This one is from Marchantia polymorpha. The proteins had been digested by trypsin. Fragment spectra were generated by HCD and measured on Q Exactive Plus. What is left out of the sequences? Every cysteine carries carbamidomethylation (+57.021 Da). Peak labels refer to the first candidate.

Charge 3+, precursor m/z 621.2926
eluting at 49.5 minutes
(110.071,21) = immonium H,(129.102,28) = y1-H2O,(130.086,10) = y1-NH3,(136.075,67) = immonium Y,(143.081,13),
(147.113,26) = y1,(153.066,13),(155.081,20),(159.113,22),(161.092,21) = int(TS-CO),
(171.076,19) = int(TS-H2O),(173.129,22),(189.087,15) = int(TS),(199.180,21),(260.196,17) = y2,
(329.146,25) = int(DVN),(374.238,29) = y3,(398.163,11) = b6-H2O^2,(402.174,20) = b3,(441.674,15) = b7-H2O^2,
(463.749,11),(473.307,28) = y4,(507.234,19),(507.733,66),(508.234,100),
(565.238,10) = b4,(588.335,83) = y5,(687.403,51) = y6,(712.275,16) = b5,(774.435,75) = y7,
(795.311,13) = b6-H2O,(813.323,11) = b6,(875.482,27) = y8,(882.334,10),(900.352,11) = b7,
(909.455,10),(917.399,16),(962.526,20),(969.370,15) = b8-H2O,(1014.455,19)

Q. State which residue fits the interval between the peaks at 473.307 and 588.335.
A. A gap of 115.028 fits aspartate (D), residue mass 115.027.

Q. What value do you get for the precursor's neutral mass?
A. Multiplying (m/z − 1.00728) by 3 gives a neutral mass of 1860.856 Da.

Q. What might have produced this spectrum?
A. {"YTHYM[Oxidation]TSSTSVDVNLK": "secure, 99%"}